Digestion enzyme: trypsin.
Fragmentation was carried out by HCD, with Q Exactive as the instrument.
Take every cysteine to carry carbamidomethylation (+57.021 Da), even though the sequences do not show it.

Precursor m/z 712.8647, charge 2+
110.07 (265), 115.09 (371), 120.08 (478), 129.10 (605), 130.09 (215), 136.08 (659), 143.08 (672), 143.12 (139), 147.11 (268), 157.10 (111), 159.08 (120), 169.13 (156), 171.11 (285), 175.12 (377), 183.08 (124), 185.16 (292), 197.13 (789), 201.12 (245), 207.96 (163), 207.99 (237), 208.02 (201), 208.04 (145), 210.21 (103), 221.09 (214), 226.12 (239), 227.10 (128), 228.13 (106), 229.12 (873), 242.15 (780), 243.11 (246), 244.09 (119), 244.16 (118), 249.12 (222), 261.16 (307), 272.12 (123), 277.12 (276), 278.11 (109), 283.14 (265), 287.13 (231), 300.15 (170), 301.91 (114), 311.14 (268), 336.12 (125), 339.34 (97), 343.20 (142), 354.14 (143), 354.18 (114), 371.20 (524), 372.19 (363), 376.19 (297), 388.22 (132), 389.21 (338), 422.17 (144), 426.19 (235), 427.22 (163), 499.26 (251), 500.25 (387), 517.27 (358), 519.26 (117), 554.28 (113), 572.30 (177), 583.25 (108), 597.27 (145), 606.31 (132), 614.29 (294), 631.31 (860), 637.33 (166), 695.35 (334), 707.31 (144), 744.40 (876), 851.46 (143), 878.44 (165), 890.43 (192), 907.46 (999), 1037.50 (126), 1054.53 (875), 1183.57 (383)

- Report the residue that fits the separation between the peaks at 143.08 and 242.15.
  Taking the difference yields 99.07, in agreement with valine (V), residue mass 99.07.

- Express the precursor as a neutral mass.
  It is 1423.715 Da, since (m/z − 1.00728) × 2 gives that value.

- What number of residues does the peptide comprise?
  It has 12 residues.

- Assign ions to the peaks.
  115.09 = a2; 120.08 = Imm-F; 129.10 = y1-H2O; 130.09 = y1-NH3; 136.08 = Imm-Y; 143.08 = b2; 143.12 = internal-AV-CO; 147.11 = y1; 171.11 = internal-AV; 201.12 = internal-VE-CO; 228.13 = internal-LN; 229.12 = internal-VE; 242.15 = b3; 243.11 = internal-NQ; 249.12 = internal-EF-CO; 261.16 = y2; 277.12 = internal-EF; 283.14 = internal-FY-CO; 300.15 = internal-AVE; 311.14 = internal-FY; 371.20 = y3-H2O; 372.19 = y3-NH3; 376.19 = internal-VEF; 389.21 = y3; 499.26 = y4-H2O; 500.25 = b5-H2O; 517.27 = y4; 519.26 = y8-NH3²⁺; 614.29 = y5-NH3; 631.31 = y5; 744.40 = y6; 890.43 = b8-H2O; 907.46 = y7; 1037.50 = y8-NH3; 1054.53 = y8; 1183.57 = y9

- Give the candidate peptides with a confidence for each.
  AAVEFYLNQQNK 99%

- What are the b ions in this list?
  b2 and b3.